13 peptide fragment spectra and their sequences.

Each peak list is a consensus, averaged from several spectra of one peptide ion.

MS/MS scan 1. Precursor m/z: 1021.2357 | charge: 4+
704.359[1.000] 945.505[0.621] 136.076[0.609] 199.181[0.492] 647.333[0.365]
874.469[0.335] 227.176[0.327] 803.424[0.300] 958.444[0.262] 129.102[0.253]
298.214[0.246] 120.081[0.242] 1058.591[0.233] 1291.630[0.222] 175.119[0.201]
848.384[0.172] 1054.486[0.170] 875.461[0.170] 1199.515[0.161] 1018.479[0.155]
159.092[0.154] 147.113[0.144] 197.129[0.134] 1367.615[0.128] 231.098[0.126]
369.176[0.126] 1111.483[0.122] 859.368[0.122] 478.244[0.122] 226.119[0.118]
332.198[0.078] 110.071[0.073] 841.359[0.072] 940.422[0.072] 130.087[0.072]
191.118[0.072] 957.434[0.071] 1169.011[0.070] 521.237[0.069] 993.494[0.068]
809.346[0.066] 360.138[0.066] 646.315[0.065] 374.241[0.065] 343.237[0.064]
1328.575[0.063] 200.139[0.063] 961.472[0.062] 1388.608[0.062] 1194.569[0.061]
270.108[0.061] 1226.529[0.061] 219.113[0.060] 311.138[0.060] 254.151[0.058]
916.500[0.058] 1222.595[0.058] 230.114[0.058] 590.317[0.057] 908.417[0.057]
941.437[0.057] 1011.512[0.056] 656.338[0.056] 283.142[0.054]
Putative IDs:
1. EDKEDEIVTEEANSNTEEGLTQLATNYIAAVGGTDNLK	90%
Modifications: none
Elemental formula: C170H273N45O71
Bond coverage: 12 of 37
Protein: PTS system N-acetylglucosamine-specific EIICBA component (nagE, P09323)
Residues: 370-407
Protein's organism: Escherichia coli
Order not fixed by the main ion series: E1-I7, T9-A12, N13-Y27, T34-D35, N36-L37
Marked peaks: 704.359: y7, 945.505: y10, 136.076: Imm-Y, 647.333: y6, 874.469: y9, 803.424: y8, 958.444: b8, 129.102: y1-H2O, 1058.591: y11, 875.461: y9 M+1, 147.113: y1, 231.098: internal-TE, 859.368: b7, 841.359: b7-H2O, 940.422: b8-H2O, 130.087: y1-NH3, 521.237: b9-H2O++, 360.138: internal-TEE, 374.241: y3, 1388.608: b12, 230.114: internal-TQ, 590.317: y5, 941.437: b8-H2O M+1

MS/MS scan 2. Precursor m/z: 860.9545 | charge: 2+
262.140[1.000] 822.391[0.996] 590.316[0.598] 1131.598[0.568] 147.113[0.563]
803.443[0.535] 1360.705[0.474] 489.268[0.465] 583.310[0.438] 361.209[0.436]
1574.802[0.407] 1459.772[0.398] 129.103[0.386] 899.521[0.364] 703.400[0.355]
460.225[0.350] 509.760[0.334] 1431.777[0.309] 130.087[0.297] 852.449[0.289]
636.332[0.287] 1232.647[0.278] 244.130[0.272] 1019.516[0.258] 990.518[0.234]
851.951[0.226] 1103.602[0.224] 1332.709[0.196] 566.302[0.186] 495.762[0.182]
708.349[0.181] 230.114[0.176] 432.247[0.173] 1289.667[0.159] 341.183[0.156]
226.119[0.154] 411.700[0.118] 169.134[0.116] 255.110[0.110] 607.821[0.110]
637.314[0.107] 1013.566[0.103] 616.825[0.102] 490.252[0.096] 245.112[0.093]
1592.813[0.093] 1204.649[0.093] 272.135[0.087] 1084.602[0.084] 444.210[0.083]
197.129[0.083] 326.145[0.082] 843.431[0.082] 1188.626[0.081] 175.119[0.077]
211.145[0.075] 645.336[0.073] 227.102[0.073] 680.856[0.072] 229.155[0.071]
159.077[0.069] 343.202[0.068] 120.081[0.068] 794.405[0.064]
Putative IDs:
1. DRAFFANPVLTGAVDK	99%
Modifications: none
Elemental formula: C78H121N21O23
Bond coverage: 13 of 15
Protein: 2,3-bisphosphoglycerate-independent phosphoglycerate mutase (gpmI, P37689)
Residues: 90-105
Protein's organism: Escherichia coli
Order not fixed by the main ion series: A3-F5
Marked peaks: 262.140: y2, 822.391: b7, 590.316: y6, 1131.598: b10, 147.113: y1, 803.443: y15++, 1360.705: b13, 489.268: y5, 361.209: y3, 1574.802: b15, 1459.772: b14, 129.103: y1-H2O, 899.521: y9, 703.400: y7, 460.225: b8++, 509.760: b9++, 1431.777: y14-H2O, 130.087: y1-NH3, 852.449: precursor-NH3++, 636.332: b12-H2O++, 1232.647: b11, 244.130: y2-H2O, 851.951: precursor-H2O++, 1103.602: a10, 1332.709: a13, 566.302: b10++, 708.349: b6, 230.114: internal-TGA, 432.247: y4, 1289.667: b12, 169.134: internal-PV-CO, 255.110: b2-NH3, 607.821: b11-H2O++, 637.314: b5, 1013.566: y10, 616.825: b11++, 245.112: y2-NH3, 1204.649: a11, 272.135: b2, 1084.602: y11, 197.129: internal-PV, 326.145: b3-NH3, 645.336: b12++, 680.856: b13++, 159.077: internal-TG, 343.202: y3-H2O, 120.081: Imm-F, 794.405: a7

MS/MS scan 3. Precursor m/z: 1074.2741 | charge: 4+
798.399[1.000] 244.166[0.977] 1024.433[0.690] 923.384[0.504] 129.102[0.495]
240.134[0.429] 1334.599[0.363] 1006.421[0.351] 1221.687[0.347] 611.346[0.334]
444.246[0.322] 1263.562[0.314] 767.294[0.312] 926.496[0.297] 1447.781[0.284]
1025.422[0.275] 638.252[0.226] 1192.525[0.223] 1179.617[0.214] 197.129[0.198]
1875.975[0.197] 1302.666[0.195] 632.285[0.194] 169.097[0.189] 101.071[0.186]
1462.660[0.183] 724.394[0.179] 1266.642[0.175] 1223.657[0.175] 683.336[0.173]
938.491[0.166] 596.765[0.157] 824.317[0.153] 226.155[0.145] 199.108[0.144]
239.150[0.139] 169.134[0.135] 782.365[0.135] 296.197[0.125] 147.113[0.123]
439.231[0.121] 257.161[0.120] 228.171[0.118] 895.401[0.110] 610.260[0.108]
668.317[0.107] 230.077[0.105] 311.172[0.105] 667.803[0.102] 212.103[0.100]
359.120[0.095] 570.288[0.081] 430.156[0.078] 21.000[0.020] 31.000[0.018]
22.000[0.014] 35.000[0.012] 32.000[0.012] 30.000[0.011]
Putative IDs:
1. DNEAAHEGVTPAAAQTQASSPEQKPETTPEPVVKPAADAEPK	99%
Modifications: none
Elemental formula: C182H289N51O69
Bond coverage: 22 of 41
Protein: Sec-independent protein translocase protein TatB (tatB, P69425)
Residues: 118-159
Protein's organism: Escherichia coli
Order not fixed by the main ion series: D1-N2, A5-H6, P11-A12, T16-A18, P21-K24, P25-T28, P29-E30, P31-V33, P35-D38, A39-E40
Marked peaks: 798.399: y8, 244.166: y2, 1024.433: b10, 923.384: b9, 129.102: y1-H2O, 240.134: internal-PAA, 1334.599: b14, 1006.421: b10-H2O, 1221.687: y12, 611.346: y12++, 444.246: y4, 1263.562: b13, 767.294: b7, 926.496: y9, 1447.781: y14, 1025.422: b10 M+1, 638.252: b6, 1192.525: b12, 1179.617: y22++, 197.129: internal-PV, 1875.975: y18, 632.285: b13++, 169.097: internal-PA, 101.071: Imm-Q, 1462.660: b15, 724.394: y14++, 1266.642: y24++, 683.336: y7-H2O, 938.491: y18++, 596.765: b12++, 824.317: b8, 226.155: y2-H2O, 199.108: internal-TP, 169.134: internal-PV-CO, 296.197: internal-PVV, 147.113: y1, 439.231: internal-PAAAQ, 257.161: internal-QK, 228.171: internal-VK, 895.401: a9, 610.260: a6, 230.077: b2, 311.172: internal-PAAA, 667.803: b14++, 359.120: b3, 430.156: b4

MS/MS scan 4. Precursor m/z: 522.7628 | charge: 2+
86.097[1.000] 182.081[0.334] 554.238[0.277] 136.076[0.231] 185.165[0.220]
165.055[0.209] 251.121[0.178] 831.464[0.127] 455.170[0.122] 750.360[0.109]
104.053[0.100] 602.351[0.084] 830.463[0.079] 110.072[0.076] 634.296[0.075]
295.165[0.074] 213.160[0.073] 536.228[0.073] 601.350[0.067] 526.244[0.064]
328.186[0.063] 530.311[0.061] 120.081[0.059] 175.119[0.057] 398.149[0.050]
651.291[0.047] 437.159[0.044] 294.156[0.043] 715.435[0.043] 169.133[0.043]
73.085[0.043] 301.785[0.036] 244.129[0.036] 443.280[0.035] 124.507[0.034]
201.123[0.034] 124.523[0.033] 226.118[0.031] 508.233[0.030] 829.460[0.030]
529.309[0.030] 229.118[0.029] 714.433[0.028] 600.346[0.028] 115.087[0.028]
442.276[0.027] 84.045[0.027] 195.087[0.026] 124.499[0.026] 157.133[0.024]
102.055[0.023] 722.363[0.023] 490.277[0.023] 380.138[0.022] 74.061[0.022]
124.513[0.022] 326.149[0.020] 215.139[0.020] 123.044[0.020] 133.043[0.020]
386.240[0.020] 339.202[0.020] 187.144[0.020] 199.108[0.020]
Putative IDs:
1. EMHGVPVIY	99%
Modifications: none
Elemental formula: C48H73N11O13S
Bond coverage: 6 of 8
Protein: UDP-N-acetylmuramoyl-L-alanyl-D-glutamate--2,6-diaminopimelate ligase (murE, P22188)
Residues: 78-86
Protein's organism: Escherichia coli
Order not fixed by the main ion series: E1-H3
Marked peaks: 86.097: Imm-L/I, 182.081: y1, 554.238: b5, 136.076: Imm-Y, 185.165: internal-VI-CO, 455.170: b4, 750.360: b7, 104.053: Imm-M, 110.072: Imm-H, 295.165: y2, 213.160: internal-VI, 536.228: b5-H2O, 526.244: a5, 398.149: b3, 651.291: b6, 437.159: b4-H2O, 294.156: internal-HGV, 84.045: Imm-E-H2O, 195.087: internal-HG, 102.055: a1, 722.363: a7, 380.138: b3-H2O, 326.149: b6++

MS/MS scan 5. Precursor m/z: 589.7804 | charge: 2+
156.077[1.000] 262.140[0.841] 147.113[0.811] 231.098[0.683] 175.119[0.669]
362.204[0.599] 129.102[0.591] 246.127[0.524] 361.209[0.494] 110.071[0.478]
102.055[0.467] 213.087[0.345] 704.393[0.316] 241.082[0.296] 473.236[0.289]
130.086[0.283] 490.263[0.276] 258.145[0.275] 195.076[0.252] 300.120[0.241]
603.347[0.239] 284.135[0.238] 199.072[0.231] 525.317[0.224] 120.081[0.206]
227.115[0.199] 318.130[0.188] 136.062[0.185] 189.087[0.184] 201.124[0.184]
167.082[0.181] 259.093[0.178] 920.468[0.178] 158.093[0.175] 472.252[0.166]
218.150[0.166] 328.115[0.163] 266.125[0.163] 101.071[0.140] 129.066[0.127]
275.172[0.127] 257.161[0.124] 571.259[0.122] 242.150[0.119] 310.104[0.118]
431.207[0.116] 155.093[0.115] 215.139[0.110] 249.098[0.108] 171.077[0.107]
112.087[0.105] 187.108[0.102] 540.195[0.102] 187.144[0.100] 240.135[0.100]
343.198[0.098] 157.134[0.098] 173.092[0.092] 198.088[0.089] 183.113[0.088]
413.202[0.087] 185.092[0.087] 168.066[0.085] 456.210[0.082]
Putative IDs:
1. EESETLQSQK	99%
Modifications: none
Elemental formula: C47H79N13O22
Bond coverage: 7 of 9
Protein: Cell division protein FtsN (ftsN, P29131)
Residues: 60-69
Protein's organism: Escherichia coli
Order not fixed by the main ion series: S3-E4
Marked peaks: 147.113: y1, 231.098: a2, 362.204: y3, 129.102: y1-H2O, 102.055: a1, 704.393: y6, 241.082: b2-H2O, 473.236: y4-NH3, 130.086: y1-NH3, 490.263: y4, 258.145: y2-NH3, 603.347: y5, 318.130: a3, 259.093: b2, 920.468: y8, 472.252: y4-H2O, 328.115: b3-H2O, 101.071: Imm-Q, 275.172: y2, 257.161: y2-H2O, 431.207: internal-SETL, 343.198: internal-TLQ

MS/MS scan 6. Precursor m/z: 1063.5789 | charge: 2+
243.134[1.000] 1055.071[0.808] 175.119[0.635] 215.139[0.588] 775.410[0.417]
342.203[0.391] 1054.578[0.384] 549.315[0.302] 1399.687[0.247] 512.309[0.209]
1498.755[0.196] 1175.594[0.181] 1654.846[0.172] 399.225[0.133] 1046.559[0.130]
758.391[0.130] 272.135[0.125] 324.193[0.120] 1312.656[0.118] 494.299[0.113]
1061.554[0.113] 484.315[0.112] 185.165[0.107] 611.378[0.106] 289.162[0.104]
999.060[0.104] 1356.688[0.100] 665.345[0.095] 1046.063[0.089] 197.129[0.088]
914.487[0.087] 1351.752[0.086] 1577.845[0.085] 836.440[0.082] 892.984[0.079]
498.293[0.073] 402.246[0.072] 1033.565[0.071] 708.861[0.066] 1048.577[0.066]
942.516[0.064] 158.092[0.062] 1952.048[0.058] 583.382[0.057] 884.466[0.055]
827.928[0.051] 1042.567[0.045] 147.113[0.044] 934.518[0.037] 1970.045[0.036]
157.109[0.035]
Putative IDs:
1. ELVLGVVSHNFRPEFINR	99%
Modifications: none
Elemental formula: C97H152N28O26
Bond coverage: 14 of 17
Protein: Chaperone protein ClpB (clpB, P63284)
Residues: 739-756
Protein's organism: Escherichia coli
Order not fixed by the main ion series: H9-N10, F11-R12, P13-E14
Marked peaks: 243.134: b2, 1055.071: precursor-NH3++, 175.119: y1, 215.139: a2, 775.410: y6, 342.203: b3, 1054.578: precursor-H2O++, 549.315: y4, 1399.687: y11-NH3, 512.309: b5, 1498.755: y12-NH3, 1175.594: y9-NH3, 1654.846: y14-NH3, 758.391: y12++, 272.135: y2-NH3, 324.193: b3-H2O, 1312.656: y10-NH3, 494.299: b5-H2O, 1061.554: y8-NH3, 484.315: a5, 611.378: b6, 289.162: y2, 999.060: y17++, 665.345: y10++, 914.487: y7-NH3, 1351.752: b12, 1577.845: b14, 836.440: y14++, 892.984: y15++, 402.246: y3, 708.861: y11++, 1048.577: b10, 942.516: y16++, 158.092: y1-NH3, 1952.048: b17, 583.382: a6, 884.466: y15-NH3++, 827.928: y14-NH3++, 157.109: y1-H2O

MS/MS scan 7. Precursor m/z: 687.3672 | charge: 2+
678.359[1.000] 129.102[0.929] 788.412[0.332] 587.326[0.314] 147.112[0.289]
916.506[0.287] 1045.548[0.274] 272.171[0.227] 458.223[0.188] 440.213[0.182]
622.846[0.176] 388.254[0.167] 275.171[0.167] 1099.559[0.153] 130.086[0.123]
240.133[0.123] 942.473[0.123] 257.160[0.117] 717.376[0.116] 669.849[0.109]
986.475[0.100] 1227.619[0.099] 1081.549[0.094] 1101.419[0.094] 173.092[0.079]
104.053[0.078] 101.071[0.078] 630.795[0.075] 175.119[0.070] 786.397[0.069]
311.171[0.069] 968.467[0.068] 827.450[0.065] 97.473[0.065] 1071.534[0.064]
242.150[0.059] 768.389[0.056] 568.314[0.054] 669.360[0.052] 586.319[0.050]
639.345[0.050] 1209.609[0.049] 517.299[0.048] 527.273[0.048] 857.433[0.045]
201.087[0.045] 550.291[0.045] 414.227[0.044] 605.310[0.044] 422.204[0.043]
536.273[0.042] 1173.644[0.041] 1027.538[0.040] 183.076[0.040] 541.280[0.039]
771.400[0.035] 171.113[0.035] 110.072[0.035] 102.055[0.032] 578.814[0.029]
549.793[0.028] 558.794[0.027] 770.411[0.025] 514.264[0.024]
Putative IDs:
1. EAKEKAEAELQK	99%
Modifications: none
Elemental formula: C58H100N16O22
Bond coverage: 11 of 11
Protein: Lon protease (lon, P0A9M0)
Residues: 266-277
Protein's organism: Escherichia coli
Order not fixed by the main ion series: none
Marked peaks: 678.359: precursor-H2O++, 129.102: y1-H2O, 788.412: y7, 587.326: y10++, 147.112: y1, 916.506: y8, 1045.548: y9, 458.223: b4, 440.213: b4-H2O, 622.846: y11++, 388.254: y3, 275.171: y2, 1099.559: b10, 130.086: y1-NH3, 257.160: y2-H2O, 717.376: y6, 986.475: b9, 1227.619: b11, 1081.549: b10-H2O, 173.092: a2, 101.071: Imm-Q, 786.397: b7, 311.171: b3-H2O, 968.467: b9-H2O, 242.150: internal-LQ, 768.389: b7-H2O, 586.319: b5, 639.345: b6-H2O, 1209.609: b11-H2O, 517.299: y4, 857.433: b8, 201.087: b2, 605.310: b11-H2O++, 1173.644: y10, 1027.538: y9-H2O, 183.076: b2-H2O, 541.280: b10-H2O++, 102.055: a1, 578.814: y10-NH3++

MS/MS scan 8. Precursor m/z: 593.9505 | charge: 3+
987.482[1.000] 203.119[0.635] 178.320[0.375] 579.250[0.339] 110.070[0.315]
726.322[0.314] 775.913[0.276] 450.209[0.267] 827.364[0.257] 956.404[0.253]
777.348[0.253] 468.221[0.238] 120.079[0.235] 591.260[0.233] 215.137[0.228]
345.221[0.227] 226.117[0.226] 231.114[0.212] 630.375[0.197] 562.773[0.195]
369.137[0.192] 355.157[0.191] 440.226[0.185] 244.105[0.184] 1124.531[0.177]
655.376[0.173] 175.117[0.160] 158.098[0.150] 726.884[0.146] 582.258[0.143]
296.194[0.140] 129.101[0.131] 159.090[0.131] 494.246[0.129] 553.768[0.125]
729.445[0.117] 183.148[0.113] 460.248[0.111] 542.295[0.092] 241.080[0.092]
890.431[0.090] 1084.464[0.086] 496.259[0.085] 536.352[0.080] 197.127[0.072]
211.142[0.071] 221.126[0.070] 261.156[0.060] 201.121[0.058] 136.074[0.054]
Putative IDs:
1. ELGWLPQETFESGMR	99%
Modifications: none
Elemental formula: C79H118N20O25S
Bond coverage: 8 of 14
Protein: dTDP-glucose 4,6-dehydratase 2 (rffG, P27830)
Residues: 311-325
Protein's organism: Escherichia coli
Order not fixed by the main ion series: E1-L5, S12-M14
Marked peaks: 579.250: y5, 726.322: y6, 450.209: y4, 827.364: y7, 956.404: y8, 468.221: b4-H2O, 120.079: Imm-F, 591.260: y10++, 215.137: a2, 355.157: internal-PQE, 175.117: y1, 582.258: y10-H2O++, 159.090: Imm-W, 1084.464: y9

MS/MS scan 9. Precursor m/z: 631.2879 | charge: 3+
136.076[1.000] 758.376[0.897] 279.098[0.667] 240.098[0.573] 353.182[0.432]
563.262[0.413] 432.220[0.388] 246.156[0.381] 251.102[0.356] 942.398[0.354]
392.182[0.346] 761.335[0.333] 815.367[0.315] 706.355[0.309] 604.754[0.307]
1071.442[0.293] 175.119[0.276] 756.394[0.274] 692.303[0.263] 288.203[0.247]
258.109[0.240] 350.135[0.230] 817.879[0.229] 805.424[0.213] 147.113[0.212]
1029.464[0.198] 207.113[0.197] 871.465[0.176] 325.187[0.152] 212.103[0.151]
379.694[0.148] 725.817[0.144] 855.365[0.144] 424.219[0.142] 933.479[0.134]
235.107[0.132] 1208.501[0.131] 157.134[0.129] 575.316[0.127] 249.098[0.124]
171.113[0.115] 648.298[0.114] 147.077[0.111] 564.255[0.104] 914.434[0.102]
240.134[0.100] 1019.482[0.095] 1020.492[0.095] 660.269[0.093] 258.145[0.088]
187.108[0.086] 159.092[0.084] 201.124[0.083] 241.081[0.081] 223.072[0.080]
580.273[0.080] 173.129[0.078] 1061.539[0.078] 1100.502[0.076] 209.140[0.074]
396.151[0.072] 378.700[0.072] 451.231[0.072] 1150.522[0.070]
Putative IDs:
1. EQLALEHESYEMGEAR	99%
Modifications: none
Elemental formula: C79H122N22O30S
Bond coverage: 12 of 15
Order not fixed by the main ion series: E1-Q2, L5-E6, G13-E14
Marked peaks: 136.076: Imm-Y, 240.098: b2-H2O, 353.182: b3-H2O, 563.262: y5, 432.220: y4, 246.156: y2, 251.102: internal-SY, 942.398: y8, 761.335: y13++, 604.754: y10++, 1071.442: y9, 175.119: y1, 692.303: y6, 258.109: b2, 817.879: y14++, 725.817: y12++, 855.365: y7, 424.219: b4-H2O, 1208.501: y10, 564.255: y5 M+1, 1019.482: b9-H2O, 1020.492: b9-H2O M+1, 660.269: y11-H2O++, 241.081: b2-NH3, 396.151: internal-EHE, 451.231: internal-ALEH

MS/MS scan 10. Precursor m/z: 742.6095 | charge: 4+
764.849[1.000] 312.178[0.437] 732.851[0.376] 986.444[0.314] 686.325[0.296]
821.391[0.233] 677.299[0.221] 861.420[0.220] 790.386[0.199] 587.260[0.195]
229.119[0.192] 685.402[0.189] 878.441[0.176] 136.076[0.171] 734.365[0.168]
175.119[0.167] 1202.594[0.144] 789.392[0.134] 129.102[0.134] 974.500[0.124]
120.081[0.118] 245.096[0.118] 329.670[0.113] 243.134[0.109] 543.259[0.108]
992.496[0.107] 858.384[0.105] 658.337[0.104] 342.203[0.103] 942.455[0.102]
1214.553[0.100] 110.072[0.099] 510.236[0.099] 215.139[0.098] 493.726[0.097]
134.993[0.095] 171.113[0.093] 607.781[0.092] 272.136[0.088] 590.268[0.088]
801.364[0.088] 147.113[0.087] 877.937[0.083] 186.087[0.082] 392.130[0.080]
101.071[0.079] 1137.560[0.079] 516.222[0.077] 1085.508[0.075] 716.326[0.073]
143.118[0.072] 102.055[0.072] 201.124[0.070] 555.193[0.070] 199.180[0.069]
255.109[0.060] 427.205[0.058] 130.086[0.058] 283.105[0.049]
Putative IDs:
1. DRPM(+15.99)AVNGQVEILPM(+15.99)M(+15.99)YLALSYDHR	99%
Modifications: oxidation on M4, oxidation on M15 and oxidation on M16
Elemental formula: C128H203N35O40S3
Bond coverage: 18 of 24
Protein: Dihydrolipoyllysine-residue succinyltransferase component of 2-oxoglutarate dehydrogenase complex (sucB, P0AFG6)
Residues: 353-377
Protein's organism: Escherichia coli
Order not fixed by the main ion series: D1-R2, P3-M4, N7-V10
Marked peaks: 764.849: y12++, 312.178: y2, 732.851: y12-CH4SO++, 686.325: b6, 821.391: y13++, 677.299: y5, 861.420: y7, 790.386: y6, 587.260: b5, 229.119: internal-VE, 136.076: Imm-Y, 175.119: y1, 789.392: y13-CH4SO++, 974.500: y8, 245.096: internal-PM(+15.99), 243.134: internal-EI, 658.337: a6, 342.203: internal-VEI, 942.455: y15++, 110.072: Imm-H, 510.236: y12+++, 215.139: internal-EI-CO, 171.113: internal-AV, 272.136: b2, 590.268: y4, 877.937: y14++, 186.087: internal-GQ, 392.130: internal-PM(+15.99)M(+15.99), 101.071: Imm-Q, 1137.560: y9, 516.222: b4, 716.326: y11++, 143.118: internal-AV-CO, 102.055: Imm-E, 201.124: internal-LS, 555.193: internal-PM(+15.99)M(+15.99)Y, 255.109: b2-NH3, 427.205: y3

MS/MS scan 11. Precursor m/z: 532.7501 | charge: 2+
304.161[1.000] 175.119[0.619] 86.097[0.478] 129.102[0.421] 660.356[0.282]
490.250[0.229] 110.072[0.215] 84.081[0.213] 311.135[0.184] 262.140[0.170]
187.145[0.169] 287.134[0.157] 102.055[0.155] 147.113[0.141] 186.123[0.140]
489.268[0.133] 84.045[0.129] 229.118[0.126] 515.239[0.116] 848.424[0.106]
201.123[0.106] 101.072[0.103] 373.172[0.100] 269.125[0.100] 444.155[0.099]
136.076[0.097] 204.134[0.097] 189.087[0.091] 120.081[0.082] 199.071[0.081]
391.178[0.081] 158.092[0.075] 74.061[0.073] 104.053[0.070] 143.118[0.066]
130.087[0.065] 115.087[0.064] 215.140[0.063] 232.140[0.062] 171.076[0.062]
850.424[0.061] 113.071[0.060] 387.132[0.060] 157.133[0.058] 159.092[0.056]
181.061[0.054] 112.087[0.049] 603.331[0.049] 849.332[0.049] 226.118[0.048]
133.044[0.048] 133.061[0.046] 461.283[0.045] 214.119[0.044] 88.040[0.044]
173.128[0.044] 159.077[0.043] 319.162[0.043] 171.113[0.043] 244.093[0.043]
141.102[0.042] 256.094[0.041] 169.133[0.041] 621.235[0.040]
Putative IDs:
1. ESGMGIVEDK	99%
Modifications: none
Elemental formula: C43H73N11O18S
Bond coverage: 7 of 9
Protein: Bifunctional aldehyde-alcohol dehydrogenase AdhE (adhE, P0A9Q7)
Residues: 56-65
Protein's organism: Escherichia coli
Order not fixed by the main ion series: E1-S2, G3-M4
Marked peaks: 86.097: Imm-L/I, 129.102: y1-H2O, 660.356: y6, 490.250: y4, 84.081: Imm-K-NH3, 262.140: y2, 102.055: a1, 147.113: y1, 84.045: Imm-E-H2O, 848.424: y8, 373.172: y3-H2O, 444.155: b5-H2O, 189.087: a2, 199.071: b2-H2O, 391.178: y3, 104.053: Imm-M, 130.087: y1-NH3, 387.132: b4-H2O, 603.331: y5, 88.040: Imm-D, 256.094: b3-H2O

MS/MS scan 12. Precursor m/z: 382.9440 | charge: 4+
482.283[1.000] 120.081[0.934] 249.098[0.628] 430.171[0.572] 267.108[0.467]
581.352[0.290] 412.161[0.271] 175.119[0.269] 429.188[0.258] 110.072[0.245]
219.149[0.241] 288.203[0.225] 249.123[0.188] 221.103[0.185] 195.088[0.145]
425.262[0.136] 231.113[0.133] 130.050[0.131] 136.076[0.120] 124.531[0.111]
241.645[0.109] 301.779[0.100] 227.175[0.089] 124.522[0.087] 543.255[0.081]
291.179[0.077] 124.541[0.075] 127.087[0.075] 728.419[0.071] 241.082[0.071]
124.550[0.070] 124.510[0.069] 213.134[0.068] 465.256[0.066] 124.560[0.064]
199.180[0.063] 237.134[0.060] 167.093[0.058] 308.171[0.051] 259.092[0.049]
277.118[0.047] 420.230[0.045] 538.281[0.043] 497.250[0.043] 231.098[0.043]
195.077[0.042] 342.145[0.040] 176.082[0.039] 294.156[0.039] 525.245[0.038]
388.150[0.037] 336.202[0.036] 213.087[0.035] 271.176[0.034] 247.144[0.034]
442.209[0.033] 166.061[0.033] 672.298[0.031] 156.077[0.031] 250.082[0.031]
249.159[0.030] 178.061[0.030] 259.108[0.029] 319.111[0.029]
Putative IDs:
1. EHYIEEFVGHLR	99%
Modifications: none
Elemental formula: C70H101N19O20
Bond coverage: 10 of 11
Protein: GTP pyrophosphokinase (relA, P0AG20)
Residues: 226-237
Protein's organism: Escherichia coli
Order not fixed by the main ion series: E1-H2
Marked peaks: 482.283: y4, 120.081: Imm-F, 249.098: b2-H2O, 430.171: b3, 267.108: b2, 581.352: y5, 412.161: b3-H2O, 175.119: y1, 110.072: Imm-H, 219.149: internal-FV-CO, 288.203: y2, 249.123: internal-EF-CO, 195.088: internal-GH, 425.262: y3, 136.076: Imm-Y, 241.645: y4++, 543.255: b4, 291.179: y5++, 728.419: y6, 241.082: internal-EE-H2O, 213.134: y3++, 465.256: y4-NH3, 167.093: internal-GH-CO, 308.171: internal-GHL, 259.092: internal-EE, 277.118: internal-EF, 420.230: y7-H2O++, 231.098: internal-EE-CO, 294.156: internal-VGH, 525.245: b4-H2O, 271.176: y2-NH3, 247.144: internal-FV, 672.298: b5, 259.108: internal-EF-H2O

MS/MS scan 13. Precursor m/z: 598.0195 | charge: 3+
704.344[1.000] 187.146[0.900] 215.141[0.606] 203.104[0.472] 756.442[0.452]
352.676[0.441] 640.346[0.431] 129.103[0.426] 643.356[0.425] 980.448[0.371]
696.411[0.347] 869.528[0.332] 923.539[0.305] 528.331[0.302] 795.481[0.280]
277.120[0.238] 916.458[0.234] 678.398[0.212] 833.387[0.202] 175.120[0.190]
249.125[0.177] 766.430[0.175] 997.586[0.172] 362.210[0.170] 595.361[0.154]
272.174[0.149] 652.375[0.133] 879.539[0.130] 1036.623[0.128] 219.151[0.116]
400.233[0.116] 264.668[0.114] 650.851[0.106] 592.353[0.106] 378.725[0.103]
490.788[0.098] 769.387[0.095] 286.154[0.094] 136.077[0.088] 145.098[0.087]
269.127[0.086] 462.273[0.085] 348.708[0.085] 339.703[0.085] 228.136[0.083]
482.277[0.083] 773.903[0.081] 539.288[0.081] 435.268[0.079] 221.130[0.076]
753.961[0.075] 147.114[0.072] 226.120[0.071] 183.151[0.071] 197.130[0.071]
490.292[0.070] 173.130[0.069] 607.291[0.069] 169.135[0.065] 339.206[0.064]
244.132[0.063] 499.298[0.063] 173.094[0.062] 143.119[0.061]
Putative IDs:
1. ERPVLTVQLLDKQPR	99%
Modifications: none
Elemental formula: C79H138N24O23
Bond coverage: 12 of 14
Protein: Probable HTH-type transcriptional regulator YhaJ (yhaJ, P67660)
Residues: 208-222
Protein's organism: Escherichia coli
Order not fixed by the main ion series: E1-R2, P3-V4
Marked peaks: 756.442: y6, 643.356: y5, 696.411: b6, 869.528: y7, 923.539: b8, 528.331: y4, 795.481: b7, 678.398: b6-H2O, 175.120: y1, 997.586: y8, 595.361: b5, 272.174: y2, 1036.623: b9, 400.233: y3, 264.668: y4++, 592.353: precursor-NH3+++, 378.725: y6++, 490.788: y8-NH3++, 286.154: b2, 269.127: b2-NH3, 462.273: b8++, 348.708: b6++, 339.703: b6-H2O++, 482.277: b4, 435.268: y7++, 753.961: y13++, 490.292: y8-H2O++, 499.298: y8++

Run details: Sample from Escherichia coli. The fragments were produced by HCD.